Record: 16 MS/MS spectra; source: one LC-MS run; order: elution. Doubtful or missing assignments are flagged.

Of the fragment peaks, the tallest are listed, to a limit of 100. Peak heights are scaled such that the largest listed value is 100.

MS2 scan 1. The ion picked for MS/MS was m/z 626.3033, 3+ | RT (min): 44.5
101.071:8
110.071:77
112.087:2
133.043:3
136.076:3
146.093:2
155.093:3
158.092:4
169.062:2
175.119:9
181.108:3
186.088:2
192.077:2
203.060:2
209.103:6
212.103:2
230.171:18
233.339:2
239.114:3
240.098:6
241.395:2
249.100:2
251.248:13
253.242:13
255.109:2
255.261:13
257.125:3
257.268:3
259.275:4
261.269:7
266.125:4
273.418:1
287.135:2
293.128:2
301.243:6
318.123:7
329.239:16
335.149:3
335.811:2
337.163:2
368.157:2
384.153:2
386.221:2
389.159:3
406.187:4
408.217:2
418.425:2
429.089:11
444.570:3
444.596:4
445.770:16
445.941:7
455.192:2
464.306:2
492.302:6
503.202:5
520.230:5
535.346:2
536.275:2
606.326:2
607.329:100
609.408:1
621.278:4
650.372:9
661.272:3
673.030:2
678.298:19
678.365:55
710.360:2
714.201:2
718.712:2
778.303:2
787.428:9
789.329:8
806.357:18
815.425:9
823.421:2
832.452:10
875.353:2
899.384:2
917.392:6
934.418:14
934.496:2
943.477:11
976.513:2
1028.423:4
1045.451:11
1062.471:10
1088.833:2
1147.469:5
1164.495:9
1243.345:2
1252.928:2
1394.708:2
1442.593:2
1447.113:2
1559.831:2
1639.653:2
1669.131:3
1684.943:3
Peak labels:
immonium Q 101.071
immonium H 110.071
immonium R-NH3 112.087
immonium C(cam) 133.043
immonium Y 136.076
y(1)-NH3 158.092
y(1) 175.119
int AH-CO 181.108
int QG 186.088
int AH 209.103
tag ion 230.171
int QQ 257.125
int HQ 266.125
int QGT 287.135
a(1) 301.243
y(2)-NH3 318.123
b(1) 329.239
y(2) 335.149
int AHQ 337.163
y(3)-NH3 389.159
y(3) 406.187
b(5)++ 408.217
a(2) 464.306
b(2) 492.302
y(4)-NH3 503.202
y(4) 520.230
b(7)++ 536.275
b(3) 607.329
y(5) 621.278
a(4) 650.372
y(6)-NH3 661.272
y(6) 678.298
b(4) 678.365
a(5) 787.428
y(7)-NH3 789.329
y(7) 806.357
b(5) 815.425
y(8)-NH3 917.392
y(8) 934.418
b(6) 943.477
y(9)-NH3 1045.451
y(9) 1062.471
Proposed sequence: [TMT6plex]-VYDAHQQQGTNAC[Carbamidomethyl]R
Estimated confidence: 0.99
Precursor mass error: +1.7 ppm
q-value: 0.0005

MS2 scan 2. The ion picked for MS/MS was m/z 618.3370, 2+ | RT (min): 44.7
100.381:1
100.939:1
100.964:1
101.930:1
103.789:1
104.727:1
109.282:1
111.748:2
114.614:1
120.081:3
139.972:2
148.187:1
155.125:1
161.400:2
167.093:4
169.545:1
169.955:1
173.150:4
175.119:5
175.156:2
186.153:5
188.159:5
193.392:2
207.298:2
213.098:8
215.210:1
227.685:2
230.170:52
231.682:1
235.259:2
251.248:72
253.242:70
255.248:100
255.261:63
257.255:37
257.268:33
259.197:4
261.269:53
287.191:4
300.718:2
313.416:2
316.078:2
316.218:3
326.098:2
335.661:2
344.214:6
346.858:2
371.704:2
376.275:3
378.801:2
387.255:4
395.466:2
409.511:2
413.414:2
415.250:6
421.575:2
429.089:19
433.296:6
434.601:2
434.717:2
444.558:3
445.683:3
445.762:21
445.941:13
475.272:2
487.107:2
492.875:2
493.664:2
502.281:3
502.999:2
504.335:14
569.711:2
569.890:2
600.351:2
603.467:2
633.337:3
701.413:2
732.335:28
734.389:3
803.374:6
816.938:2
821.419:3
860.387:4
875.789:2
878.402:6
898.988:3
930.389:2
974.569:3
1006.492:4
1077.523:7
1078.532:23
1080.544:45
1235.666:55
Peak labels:
tag ion 230.170
a(1) 259.197
b(1) 287.191
a(2) 316.218
b(2) 344.214
y(1) 376.275
a(3) 387.255
b(3) 415.250
y(2) 433.296
b(4) 502.281
y(3) 504.335
b(6) 732.335
y(5) 734.389
b(7) 803.374
y(6) 821.419
b(8) 860.387
prec 1235.666
Proposed sequence: [TMT6plex]-GGASDDAGK[TMT6plex]
Estimated confidence: 0.90
Precursor mass error: +2.8 ppm
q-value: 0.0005

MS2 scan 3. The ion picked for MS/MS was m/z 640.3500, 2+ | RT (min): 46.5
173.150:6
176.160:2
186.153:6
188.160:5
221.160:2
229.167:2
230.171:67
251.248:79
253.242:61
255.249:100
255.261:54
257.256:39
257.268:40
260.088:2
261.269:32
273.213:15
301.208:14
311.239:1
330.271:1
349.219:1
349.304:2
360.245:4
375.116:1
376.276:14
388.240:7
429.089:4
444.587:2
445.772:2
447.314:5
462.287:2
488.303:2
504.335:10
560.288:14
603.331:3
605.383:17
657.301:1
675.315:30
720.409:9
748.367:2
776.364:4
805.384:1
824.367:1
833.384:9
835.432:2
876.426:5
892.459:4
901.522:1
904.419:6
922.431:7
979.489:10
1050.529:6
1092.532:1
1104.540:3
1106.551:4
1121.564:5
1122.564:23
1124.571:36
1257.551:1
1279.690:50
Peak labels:
tag ion 230.171
int SGD 260.088
a(1) 273.213
b(1) 301.208
a(2) 360.245
int SGDD 375.116
y(1) 376.276
b(2) 388.240
y(2) 447.314
y(3) 504.335
b(4) 560.288
y(4) 605.383
b(5)-H2O 657.301
b(5) 675.315
y(5) 720.409
a(6) 748.367
b(6) 776.364
a(7) 805.384
b(7) 833.384
y(6) 835.432
a(8) 876.426
y(7) 892.459
b(8) 904.419
y(8) 979.489
prec 1279.690
Proposed sequence: [TMT6plex]-ASGDDTGAK[TMT6plex]
Estimated confidence: 0.99
Precursor mass error: +2.6 ppm
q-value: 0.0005

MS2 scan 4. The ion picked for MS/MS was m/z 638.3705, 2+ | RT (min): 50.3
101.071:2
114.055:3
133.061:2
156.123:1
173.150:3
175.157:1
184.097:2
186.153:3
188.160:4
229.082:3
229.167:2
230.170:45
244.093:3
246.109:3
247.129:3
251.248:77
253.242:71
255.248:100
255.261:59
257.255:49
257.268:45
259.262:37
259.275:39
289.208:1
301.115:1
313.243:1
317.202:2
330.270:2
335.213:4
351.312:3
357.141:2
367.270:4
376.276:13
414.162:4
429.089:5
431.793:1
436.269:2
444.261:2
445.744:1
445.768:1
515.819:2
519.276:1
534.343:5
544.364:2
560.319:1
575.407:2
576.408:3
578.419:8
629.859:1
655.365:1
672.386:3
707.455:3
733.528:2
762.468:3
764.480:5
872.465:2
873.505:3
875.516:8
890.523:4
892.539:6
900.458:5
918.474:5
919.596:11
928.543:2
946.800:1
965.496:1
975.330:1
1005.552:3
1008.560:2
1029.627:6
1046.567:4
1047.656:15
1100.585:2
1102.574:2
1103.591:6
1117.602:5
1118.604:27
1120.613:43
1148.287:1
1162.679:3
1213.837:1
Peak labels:
immonium Q 101.071
b(1) 114.055
b(2) 229.082
tag ion 230.170
b(3) 357.141
y(1) 376.276
b(4) 414.162
y(5)-NH3++ 515.819
prec-NH3++ 629.859
y(2) 733.528
a(6) 872.465
b(6) 900.458
y(4) 919.596
y(5) 1047.656
y(6) 1162.679
Proposed sequence: [Acetyl]-ADQGEK[TMT6plex]K[TMT6plex]
Estimated confidence: 0.90
Precursor mass error: +2.2 ppm
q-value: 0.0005

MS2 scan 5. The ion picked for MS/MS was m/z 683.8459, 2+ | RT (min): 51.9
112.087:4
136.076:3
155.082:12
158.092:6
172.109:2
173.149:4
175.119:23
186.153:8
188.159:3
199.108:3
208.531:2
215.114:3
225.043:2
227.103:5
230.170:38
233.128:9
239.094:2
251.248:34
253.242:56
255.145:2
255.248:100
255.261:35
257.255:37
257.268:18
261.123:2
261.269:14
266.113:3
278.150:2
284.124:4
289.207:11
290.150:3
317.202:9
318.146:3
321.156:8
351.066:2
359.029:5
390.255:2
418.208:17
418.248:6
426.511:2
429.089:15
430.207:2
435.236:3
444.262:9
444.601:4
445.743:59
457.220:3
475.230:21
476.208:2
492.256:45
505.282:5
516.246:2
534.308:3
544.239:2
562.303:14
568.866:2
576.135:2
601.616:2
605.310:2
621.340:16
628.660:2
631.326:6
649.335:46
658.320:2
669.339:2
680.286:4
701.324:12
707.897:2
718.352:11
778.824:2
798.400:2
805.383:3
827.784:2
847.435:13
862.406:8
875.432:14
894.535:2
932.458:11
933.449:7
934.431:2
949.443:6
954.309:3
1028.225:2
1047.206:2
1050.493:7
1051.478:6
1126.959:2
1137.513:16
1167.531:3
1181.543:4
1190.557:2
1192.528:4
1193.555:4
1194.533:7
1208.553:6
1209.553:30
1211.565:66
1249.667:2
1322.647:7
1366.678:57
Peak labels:
immonium R-NH3 112.087
immonium Y 136.076
y(1)-NH3 158.092
y(1) 175.119
tag ion 230.170
int PEG-H2O 266.113
int PEG 284.124
a(1) 289.207
b(1) 317.202
int GPY 318.146
y(2)-NH3 321.156
a(2) 390.255
y(3)-NH3 418.208
b(2) 418.248
y(3) 435.236
y(4) 492.256
b(3) 505.282
a(4) 534.308
int PEGPY 544.239
b(4) 562.303
a(5) 621.340
b(5)-H2O 631.326
b(5) 649.335
y(6)-NH3 701.324
y(6) 718.352
y(7) 805.383
a(7) 847.435
y(8) 862.406
b(7) 875.432
b(8) 932.458
y(9) 949.443
y(10) 1050.493
prec 1366.678
Proposed sequence: [TMT6plex]-STSGSPEGPYR
Estimated confidence: 0.99
Precursor mass error: +3.3 ppm
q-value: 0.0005

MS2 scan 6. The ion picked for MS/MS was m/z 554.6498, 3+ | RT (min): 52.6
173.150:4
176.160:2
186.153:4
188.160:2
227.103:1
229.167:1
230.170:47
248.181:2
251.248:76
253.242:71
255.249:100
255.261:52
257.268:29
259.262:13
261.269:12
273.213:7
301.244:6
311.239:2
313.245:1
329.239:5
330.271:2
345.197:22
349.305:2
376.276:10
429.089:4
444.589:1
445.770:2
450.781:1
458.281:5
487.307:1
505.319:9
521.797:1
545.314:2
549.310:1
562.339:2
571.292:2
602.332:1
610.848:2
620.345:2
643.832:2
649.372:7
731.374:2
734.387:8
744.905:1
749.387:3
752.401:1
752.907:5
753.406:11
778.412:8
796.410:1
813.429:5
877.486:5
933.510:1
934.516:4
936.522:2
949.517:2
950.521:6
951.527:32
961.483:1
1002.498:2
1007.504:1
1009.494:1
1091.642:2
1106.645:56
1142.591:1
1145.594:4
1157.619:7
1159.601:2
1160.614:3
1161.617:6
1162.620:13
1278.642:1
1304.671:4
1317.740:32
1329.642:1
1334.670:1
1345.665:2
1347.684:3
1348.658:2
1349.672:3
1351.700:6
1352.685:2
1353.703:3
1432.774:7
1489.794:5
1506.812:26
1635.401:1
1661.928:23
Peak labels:
tag ion 230.170
b(1) 345.197
y(1) 376.276
y(2)-H2O 487.307
y(2) 505.319
b(5)++ 521.797
b(3) 571.292
y(3)-H2O 602.332
y(6)++ 610.848
y(3) 620.345
b(7)++ 643.832
y(4) 734.387
y(5) 1091.642
b(6) 1157.619
y(7) 1317.740
prec 1661.928
Proposed sequence: [TMT6plex]-DPEK[TMT6plex]NDEK[TMT6plex]
Estimated confidence: 0.90
Precursor mass error: +2.1 ppm
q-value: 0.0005

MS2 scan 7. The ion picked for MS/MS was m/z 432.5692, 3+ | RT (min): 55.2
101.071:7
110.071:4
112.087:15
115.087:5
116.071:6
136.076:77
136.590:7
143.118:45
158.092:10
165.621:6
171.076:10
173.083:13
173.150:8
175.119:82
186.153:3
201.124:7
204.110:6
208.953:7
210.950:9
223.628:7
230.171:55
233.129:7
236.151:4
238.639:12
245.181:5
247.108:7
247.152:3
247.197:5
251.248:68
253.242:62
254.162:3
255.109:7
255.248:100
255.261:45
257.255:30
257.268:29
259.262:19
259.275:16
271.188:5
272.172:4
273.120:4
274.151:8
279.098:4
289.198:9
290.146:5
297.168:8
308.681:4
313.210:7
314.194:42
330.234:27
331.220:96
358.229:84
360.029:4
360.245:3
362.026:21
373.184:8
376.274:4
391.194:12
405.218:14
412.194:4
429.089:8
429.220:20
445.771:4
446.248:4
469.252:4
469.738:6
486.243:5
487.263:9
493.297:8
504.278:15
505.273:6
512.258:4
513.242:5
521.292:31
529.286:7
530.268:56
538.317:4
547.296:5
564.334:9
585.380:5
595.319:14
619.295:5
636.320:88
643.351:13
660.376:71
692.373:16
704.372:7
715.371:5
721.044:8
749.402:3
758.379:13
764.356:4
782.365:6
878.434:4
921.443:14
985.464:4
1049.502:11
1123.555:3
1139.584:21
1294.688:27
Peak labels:
immonium Q 101.071
immonium R-NH3 112.087
immonium Y 136.076
y(1)-NH3 158.092
y(1) 175.119
y(3)++ 223.628
tag ion 230.171
y(4)++ 274.151
int YD 279.098
y(2)-H2O 313.210
y(2)-NH3 314.194
a(1) 330.234
y(2) 331.220
b(1) 358.229
int TDR 373.184
y(3)-NH3 429.220
y(3) 446.248
y(7)++ 469.738
a(2) 493.297
b(2) 521.292
y(4)-H2O 529.286
y(4)-NH3 530.268
y(4) 547.296
b(3)-NH3 619.295
b(3) 636.320
y(5)-NH3 643.351
y(5) 660.376
b(4) 749.402
y(6)-NH3 758.379
y(7)-NH3 921.443
Proposed sequence: [TMT6plex]-QYDITDRR
Estimated confidence: 0.99
Precursor mass error: +1.9 ppm
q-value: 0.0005

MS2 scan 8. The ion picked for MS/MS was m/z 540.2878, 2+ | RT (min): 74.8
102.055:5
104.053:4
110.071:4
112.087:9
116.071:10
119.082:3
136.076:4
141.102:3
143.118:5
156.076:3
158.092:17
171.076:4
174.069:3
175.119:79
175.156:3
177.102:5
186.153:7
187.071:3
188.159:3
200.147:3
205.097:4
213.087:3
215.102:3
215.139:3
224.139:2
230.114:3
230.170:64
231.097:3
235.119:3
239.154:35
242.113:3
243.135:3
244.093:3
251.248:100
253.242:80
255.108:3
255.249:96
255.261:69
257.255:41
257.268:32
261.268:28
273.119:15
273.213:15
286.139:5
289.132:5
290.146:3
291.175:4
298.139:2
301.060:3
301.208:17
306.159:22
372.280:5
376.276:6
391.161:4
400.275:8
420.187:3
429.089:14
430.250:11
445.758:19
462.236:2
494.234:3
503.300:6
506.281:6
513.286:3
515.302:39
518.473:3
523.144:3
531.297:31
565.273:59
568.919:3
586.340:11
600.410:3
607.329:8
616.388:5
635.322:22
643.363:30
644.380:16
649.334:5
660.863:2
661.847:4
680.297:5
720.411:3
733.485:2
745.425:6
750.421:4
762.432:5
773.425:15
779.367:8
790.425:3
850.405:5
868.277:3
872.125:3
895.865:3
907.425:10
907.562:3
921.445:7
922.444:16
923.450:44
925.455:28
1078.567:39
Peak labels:
immonium R-NH3 112.087
y(1)-NH3 158.092
y(1) 175.119
tag ion 230.170
int DAG 244.093
y(2)-NH3 273.119
a(1) 273.213
int VDA 286.139
y(2) 290.146
b(1) 301.208
a(2) 372.280
int DAGF 391.161
b(2) 400.275
y(3)-NH3 420.187
y(4) 494.234
b(3) 515.302
y(5) 565.273
b(4) 586.340
b(5) 643.363
y(6) 680.297
a(6) 762.432
y(7) 779.367
b(6) 790.425
Proposed sequence: [TMT6plex]-AVDAGFDR
Estimated confidence: 0.99
Precursor mass error: +0.0 ppm
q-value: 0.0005

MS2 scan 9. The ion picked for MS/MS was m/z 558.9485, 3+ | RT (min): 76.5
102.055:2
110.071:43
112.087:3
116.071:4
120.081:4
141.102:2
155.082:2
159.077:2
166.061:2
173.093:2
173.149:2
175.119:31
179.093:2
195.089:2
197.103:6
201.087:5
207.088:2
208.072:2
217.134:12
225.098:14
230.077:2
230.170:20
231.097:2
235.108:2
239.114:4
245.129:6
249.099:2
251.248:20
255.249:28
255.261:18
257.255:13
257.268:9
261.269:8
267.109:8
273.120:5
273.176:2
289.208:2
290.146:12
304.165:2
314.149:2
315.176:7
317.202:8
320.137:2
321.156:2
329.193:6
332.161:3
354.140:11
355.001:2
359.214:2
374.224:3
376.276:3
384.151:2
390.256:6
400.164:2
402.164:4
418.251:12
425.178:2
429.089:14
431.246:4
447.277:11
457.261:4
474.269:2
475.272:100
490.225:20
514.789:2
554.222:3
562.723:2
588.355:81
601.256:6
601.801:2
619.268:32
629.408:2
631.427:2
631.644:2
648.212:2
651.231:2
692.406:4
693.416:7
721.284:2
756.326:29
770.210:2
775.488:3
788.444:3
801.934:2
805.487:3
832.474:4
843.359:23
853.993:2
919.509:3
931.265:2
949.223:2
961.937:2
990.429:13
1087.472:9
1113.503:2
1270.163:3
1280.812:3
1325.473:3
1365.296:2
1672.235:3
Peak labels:
immonium E 102.055
immonium H 110.071
immonium R-NH3 112.087
immonium F 120.081
int TG 159.077
int EA-CO 173.093
y(1) 175.119
int SH-CO 197.103
int EA 201.087
int SH-H2O 207.088
int PF-CO 217.134
int SH 225.098
tag ion 230.170
int FS 235.108
int HE-CO 239.114
int PF 245.129
int HE-H2O 249.099
int HE 267.109
y(2)-NH3 273.120
a(1) 289.208
y(2) 290.146
int PFS-H2O 314.149
b(1) 317.202
int PFS 332.161
int SHE 354.140
a(2) 390.256
y(3)-NH3 402.164
b(2) 418.251
int SHEA 425.178
a(3) 447.277
b(3)-H2O 457.261
b(3) 475.272
y(4) 490.225
b(4) 588.355
y(5)-H2O 601.256
y(5) 619.268
y(6) 756.326
b(6) 832.474
y(7) 843.359
b(7) 919.509
y(8) 990.429
y(9) 1087.472
Proposed sequence: [TMT6plex]-STGIPFSHEAEDR
Estimated confidence: 0.99
Precursor mass error: +1.5 ppm
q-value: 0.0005

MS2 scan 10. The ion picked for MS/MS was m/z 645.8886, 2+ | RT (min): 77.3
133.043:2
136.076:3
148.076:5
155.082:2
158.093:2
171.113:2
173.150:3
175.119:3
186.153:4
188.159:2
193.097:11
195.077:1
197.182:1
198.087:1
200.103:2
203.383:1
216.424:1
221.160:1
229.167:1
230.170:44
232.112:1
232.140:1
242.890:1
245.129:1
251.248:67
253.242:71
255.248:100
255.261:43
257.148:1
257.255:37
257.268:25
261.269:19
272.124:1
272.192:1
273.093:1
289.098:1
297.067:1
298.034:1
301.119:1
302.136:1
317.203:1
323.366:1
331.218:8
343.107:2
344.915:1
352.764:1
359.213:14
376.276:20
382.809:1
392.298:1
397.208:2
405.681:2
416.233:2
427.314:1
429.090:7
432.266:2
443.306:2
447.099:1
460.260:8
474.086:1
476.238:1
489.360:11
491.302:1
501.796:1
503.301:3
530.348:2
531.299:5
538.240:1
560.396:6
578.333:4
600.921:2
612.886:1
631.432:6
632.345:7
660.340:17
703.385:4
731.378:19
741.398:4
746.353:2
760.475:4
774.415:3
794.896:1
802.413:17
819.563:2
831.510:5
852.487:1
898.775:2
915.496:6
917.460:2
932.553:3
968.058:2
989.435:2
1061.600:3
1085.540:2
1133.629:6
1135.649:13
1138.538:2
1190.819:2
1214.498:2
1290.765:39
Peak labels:
tag ion 230.170
int AEA 272.124
int TAE 302.136
a(1) 331.218
b(1) 359.213
y(1) 376.276
a(2) 432.266
b(2) 460.260
y(2) 489.360
a(3) 503.301
b(3) 531.299
y(3) 560.396
y(4) 631.432
a(4) 632.345
b(4) 660.340
a(5) 703.385
b(5) 731.378
y(5) 760.475
a(6) 774.415
b(6) 802.413
y(6) 831.510
b(7) 915.496
y(7) 932.553
prec 1290.765
Proposed sequence: [TMT6plex]-ETAEAALK[TMT6plex]
Estimated confidence: 0.99
Precursor mass error: +2.3 ppm
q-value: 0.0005

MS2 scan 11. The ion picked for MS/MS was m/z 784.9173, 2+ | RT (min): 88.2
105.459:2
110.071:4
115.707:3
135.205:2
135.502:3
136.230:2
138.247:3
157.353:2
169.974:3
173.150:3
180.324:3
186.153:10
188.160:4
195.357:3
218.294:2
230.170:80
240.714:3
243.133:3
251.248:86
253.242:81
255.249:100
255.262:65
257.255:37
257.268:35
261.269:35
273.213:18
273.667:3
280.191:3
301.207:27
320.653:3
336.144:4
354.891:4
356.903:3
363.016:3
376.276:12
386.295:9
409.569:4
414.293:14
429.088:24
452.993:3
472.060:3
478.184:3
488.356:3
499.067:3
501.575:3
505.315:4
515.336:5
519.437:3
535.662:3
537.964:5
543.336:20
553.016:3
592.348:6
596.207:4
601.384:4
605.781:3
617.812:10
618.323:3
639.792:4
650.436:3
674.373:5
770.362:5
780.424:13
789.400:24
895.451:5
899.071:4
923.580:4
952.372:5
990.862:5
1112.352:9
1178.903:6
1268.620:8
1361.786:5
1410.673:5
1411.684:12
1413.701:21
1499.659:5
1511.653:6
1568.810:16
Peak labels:
tag ion 230.170
a(1) 273.213
b(1) 301.207
y(1) 376.276
a(2) 386.295
b(2) 414.293
y(2) 505.315
a(3) 515.336
b(3) 543.336
y(3) 592.348
b(4) 674.373
y(5) 780.424
b(5) 789.400
y(6) 895.451
y(9) 1268.620
Proposed sequence: [TMT6plex]-ALEMDSTSEK[TMT6plex]
Estimated confidence: 0.99
Precursor mass error: +2.0 ppm
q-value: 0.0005

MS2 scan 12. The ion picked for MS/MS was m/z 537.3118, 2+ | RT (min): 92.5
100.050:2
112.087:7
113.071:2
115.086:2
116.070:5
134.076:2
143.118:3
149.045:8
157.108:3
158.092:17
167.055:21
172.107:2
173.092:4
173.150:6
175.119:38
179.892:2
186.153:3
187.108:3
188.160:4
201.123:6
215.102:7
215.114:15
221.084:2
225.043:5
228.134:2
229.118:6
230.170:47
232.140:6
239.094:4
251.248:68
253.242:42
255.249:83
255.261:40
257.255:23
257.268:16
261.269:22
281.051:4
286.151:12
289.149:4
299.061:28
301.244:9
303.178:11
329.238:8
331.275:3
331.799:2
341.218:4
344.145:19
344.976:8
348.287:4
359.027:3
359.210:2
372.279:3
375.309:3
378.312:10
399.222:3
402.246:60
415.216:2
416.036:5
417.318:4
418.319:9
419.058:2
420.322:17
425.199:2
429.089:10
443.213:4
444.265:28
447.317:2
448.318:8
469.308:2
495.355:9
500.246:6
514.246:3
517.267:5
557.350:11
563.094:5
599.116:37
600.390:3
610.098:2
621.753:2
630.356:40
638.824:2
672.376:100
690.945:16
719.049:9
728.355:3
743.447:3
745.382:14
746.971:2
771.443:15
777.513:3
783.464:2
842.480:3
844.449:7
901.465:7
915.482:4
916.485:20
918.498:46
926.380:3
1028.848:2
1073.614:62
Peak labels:
immonium R-NH3 112.087
y(1)-H2O 157.108
y(1)-NH3 158.092
y(1) 175.119
y(2)-NH3 215.114
int VAG 228.134
tag ion 230.170
y(2) 232.140
y(3)-NH3 286.151
a(1) 301.244
y(3) 303.178
b(1) 329.238
int DLD 344.145
int LDVA 399.222
y(4) 402.246
int DLDV 443.213
b(2) 444.265
y(5)-NH3 500.246
y(5) 517.267
b(3) 557.350
y(6) 630.356
b(4) 672.376
y(7)-NH3 728.355
a(5) 743.447
y(7) 745.382
b(5) 771.443
b(6) 842.480
prec 1073.614
Proposed sequence: [TMT6plex]-VDLDVAGR
Estimated confidence: 0.99
Precursor mass error: +1.0 ppm
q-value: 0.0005

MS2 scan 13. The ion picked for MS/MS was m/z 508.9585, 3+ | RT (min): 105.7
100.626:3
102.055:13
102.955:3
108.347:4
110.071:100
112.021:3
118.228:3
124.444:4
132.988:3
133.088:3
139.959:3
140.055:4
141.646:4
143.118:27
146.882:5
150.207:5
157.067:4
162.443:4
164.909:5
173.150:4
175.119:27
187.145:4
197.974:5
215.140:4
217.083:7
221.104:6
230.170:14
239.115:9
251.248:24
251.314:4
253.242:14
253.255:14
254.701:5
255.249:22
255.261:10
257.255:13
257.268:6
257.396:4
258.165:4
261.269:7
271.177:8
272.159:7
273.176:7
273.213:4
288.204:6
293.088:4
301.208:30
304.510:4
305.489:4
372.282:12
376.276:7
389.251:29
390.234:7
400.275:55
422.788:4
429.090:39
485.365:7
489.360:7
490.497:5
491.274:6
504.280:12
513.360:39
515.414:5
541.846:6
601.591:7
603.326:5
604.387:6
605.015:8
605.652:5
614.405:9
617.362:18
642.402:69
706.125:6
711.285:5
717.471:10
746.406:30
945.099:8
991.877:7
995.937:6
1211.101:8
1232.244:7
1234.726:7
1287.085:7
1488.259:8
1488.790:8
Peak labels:
immonium E 102.055
immonium H 110.071
y(1) 175.119
int TI-CO 187.145
int TI 215.140
int DT 217.083
tag ion 230.170
y(2)-NH3 271.177
a(1) 273.213
y(2) 288.204
b(1) 301.208
a(2) 372.282
y(3) 389.251
b(5)++ 390.234
b(2) 400.275
a(3) 485.365
y(4) 504.280
b(3) 513.360
a(4) 614.405
y(5) 617.362
b(4) 642.402
y(6) 746.406
Proposed sequence: [TMT6plex]-AVLEHELDTIR
Estimated confidence: 0.99
Precursor mass error: +1.7 ppm
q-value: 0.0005

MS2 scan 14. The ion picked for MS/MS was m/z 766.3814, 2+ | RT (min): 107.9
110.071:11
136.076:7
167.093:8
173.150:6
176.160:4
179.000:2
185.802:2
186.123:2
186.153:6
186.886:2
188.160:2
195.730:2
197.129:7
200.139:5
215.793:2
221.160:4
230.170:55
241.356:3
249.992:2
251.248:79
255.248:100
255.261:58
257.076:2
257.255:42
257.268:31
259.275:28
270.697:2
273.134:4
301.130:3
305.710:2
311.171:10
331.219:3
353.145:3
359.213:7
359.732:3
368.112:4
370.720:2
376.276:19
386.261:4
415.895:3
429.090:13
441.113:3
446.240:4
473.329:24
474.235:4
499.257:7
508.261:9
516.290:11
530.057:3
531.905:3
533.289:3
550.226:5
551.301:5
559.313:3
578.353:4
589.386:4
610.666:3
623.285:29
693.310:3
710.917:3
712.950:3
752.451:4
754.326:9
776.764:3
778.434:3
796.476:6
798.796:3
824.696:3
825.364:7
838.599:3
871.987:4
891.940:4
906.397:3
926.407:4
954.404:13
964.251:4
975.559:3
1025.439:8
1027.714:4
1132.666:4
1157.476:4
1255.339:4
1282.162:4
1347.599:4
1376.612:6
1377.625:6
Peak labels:
immonium Y 136.076
tag ion 230.170
y(1) 376.276
y(6)-H2O++ 446.240
b(2) 508.261
y(3) 578.353
b(3) 623.285
b(4) 754.326
y(5) 778.434
b(5) 825.364
a(6) 926.407
b(6) 954.404
b(7) 1025.439
Proposed sequence: [TMT6plex]-YDDMAEAMK[TMT6plex]
Estimated confidence: 0.90
Precursor mass error: +1.2 ppm
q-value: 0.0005

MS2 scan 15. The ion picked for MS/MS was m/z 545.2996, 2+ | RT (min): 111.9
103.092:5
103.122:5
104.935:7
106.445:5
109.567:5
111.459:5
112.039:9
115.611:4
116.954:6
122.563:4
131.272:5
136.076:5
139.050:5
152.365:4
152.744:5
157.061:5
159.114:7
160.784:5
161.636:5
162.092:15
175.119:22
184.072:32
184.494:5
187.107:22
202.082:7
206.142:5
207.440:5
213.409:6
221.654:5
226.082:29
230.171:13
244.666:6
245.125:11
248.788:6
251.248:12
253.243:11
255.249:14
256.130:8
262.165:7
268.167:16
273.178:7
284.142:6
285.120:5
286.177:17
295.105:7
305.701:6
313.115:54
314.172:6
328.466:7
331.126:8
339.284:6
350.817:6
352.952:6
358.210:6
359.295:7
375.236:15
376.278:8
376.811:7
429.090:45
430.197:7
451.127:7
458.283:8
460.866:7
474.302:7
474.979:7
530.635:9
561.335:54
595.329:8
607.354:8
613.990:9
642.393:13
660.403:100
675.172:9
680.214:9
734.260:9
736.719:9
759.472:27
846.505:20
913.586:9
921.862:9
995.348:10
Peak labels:
y(1) 175.119
b(2)-H2O 226.082
y(2)-NH3 245.125
int SVV-H2O 268.167
int SVV 286.177
b(3)-H2O 313.115
b(3) 331.126
y(3)-NH3 358.210
y(3) 375.236
b(4) 430.197
y(4) 474.302
y(5) 561.335
y(6)-H2O 642.393
y(6) 660.403
y(7) 759.472
y(8) 846.505
Proposed sequence: [Acetyl]-SNSVVSVISR
Estimated confidence: 0.99
Precursor mass error: +1.9 ppm
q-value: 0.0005

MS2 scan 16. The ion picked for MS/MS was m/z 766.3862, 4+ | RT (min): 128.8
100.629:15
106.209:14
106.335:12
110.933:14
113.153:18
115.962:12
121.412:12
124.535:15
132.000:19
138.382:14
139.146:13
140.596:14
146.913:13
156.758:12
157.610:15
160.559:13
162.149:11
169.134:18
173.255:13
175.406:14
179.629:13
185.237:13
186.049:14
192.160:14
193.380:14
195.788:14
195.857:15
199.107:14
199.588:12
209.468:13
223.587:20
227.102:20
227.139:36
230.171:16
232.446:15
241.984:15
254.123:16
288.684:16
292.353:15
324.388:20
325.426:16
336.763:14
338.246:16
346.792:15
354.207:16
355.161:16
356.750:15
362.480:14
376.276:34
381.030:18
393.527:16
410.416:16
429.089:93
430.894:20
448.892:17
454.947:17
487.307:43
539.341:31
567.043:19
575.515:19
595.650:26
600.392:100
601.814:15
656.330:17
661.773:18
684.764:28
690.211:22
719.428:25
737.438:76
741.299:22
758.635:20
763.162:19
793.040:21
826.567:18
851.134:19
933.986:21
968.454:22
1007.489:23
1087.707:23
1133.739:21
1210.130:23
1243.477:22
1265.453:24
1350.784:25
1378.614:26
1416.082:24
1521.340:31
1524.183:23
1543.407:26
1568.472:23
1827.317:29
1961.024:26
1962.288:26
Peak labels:
tag ion 230.171
y(1) 376.276
b(3) 487.307
y(2) 539.341
b(4) 600.392
y(4)-H2O 719.428
y(4) 737.438
Proposed sequence: [TMT6plex]-SGLLPEQSGAAGGPSGEDEEDLPTYK[TMT6plex]
Estimated confidence: 0.60
Other contenders: none of these 0.40

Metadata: The sample was prepared from Cyprinodon variegatus. Sample details: run type: fraction series; material: liver; sex: male; TMT mix: 5 ethinyl estradiol 100 ng/L pools and 5 solvent control (DMSO) pools; time: 7 days exposure. Proteins were cut into peptides with trypsin. Note that the instrument was LTQ Orbitrap Elite.